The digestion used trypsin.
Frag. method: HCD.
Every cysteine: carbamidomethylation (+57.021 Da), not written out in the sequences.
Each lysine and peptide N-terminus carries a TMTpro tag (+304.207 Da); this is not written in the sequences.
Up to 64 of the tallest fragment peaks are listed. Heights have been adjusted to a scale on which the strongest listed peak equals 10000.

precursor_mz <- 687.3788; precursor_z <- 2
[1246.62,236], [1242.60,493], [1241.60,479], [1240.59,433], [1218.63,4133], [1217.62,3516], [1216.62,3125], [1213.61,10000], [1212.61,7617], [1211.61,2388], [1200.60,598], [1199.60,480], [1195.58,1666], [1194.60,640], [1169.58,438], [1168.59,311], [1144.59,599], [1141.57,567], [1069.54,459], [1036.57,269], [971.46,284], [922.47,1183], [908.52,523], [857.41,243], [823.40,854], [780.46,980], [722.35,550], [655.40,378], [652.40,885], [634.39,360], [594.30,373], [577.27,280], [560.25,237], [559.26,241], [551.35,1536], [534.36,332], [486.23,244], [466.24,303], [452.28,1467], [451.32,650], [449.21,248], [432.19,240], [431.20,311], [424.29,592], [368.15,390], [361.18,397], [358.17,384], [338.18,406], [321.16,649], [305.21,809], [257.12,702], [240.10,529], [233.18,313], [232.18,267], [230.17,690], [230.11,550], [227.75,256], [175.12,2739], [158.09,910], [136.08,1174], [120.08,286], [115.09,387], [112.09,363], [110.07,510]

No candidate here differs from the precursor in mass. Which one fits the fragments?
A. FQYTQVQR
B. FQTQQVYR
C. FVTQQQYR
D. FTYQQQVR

C - FVTQQQYR.

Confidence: 0.99
Assignments:
immonium R-NH3	112.09
immonium F	120.08
immonium Y	136.08
y1-NH3	158.09
y1	175.12
cleaved tag	305.21
y2-NH3	321.16
y2	338.18
int TQQ	358.17
a1	424.29
y3-NH3	449.21
b1	452.28
y3	466.24
int TQQQ	486.23
b2	551.35
y4-NH3	577.27
y4	594.30
b3-H2O	634.39
b3	652.40
y5	722.35
b4	780.46
y6	823.40
b5	908.52
y7	922.47
b6	1036.57